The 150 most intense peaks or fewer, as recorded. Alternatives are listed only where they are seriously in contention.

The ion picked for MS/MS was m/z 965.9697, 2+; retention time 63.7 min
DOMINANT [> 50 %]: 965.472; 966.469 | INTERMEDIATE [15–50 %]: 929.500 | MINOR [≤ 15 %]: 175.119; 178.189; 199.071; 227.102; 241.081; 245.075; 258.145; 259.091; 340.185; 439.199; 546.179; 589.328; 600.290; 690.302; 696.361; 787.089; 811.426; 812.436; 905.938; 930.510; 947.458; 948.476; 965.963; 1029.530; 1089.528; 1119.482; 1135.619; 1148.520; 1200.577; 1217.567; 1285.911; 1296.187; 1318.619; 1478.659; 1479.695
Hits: {"LPEIC[Carbamidomethyl]TQC[Carbamidomethyl]PGSVQNLSK": 0.90}
Modifications: carbamidomethylation on C5 and carbamidomethylation on C8
Chemical formula: C80H135N23O28S2
Bond coverage: 6 of 16
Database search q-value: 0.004
Source protein: All-trans retinoic acid-induced differentiation factor (ATRAID, Q6UW56)
Taxon: Homo sapiens
Neutral mass: 1929.925 Da
Order not shown by the fragments: L1-E3, T6-Q7, P9-V12, Q13-K17
Assignments:
589.328 → y5
929.500 → y9
1089.528 → y10 +C[Carbamidomethyl]
1318.619 → y12 +TQ
1478.659 → y13 +C[Carbamidomethyl]
340.185 → b3 +LPE
600.290 → y11-H2O++
965.963 → p++
930.510 → y9 13C

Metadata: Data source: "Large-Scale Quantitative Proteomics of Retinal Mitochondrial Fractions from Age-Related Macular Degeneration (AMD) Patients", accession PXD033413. This one is from Homo sapiens. Experimental condition: material: retinal pigment epithelium, organelle-enriched fraction; clinical group: no AMD (Minnesota Grading System stage 1). Proteolysis was carried out with trypsin. Note that the instrument was Orbitrap Fusion Lumos.